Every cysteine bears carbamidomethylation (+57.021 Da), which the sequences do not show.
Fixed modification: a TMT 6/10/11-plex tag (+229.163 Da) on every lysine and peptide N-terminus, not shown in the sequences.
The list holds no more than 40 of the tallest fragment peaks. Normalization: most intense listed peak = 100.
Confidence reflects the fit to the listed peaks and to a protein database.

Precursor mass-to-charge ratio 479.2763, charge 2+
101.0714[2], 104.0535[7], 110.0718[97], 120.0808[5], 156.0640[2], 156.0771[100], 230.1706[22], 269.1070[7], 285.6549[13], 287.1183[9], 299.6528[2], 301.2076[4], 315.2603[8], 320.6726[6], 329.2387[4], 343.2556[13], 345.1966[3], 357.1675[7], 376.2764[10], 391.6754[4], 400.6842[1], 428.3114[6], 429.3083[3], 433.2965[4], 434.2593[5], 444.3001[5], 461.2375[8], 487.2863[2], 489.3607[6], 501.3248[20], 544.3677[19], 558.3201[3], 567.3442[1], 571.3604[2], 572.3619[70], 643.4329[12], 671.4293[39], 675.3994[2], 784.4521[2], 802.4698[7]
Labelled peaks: 156.0771: y1 +H | 287.1183: y2 +M | 343.2556: b1 +L | 444.3001: b2 +T | 501.3248: b3 +G | 572.3619: b4 +A | 671.4293: b5 +V | 802.4698: b6 +M | 269.1070: y2-H2O | 315.2603: a1 | 544.3677: a4 | 643.4329: a5 | 104.0535: immonium M | 110.0718: immonium H | 230.1706: whole tag
Peptide call: LTGAVMH, 0.98
Calculated mass: 956.5316 Da; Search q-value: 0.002; Neutral mass: 956.538 Da; Cleavage: one end was not made by the enzyme; Residues the ladder does not order: none

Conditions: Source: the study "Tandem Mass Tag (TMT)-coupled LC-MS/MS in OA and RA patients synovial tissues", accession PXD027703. organism=Homo sapiens. Sample details: run type: fraction series; material: synovial tissue; mixed groups: rheumatoid arthritis pools and osteoarthritis pools; extract: high pH reversed-phase peptide fraction. Protease used: trypsin. Instrument used: Q Exactive. Fragmentation used: HCD.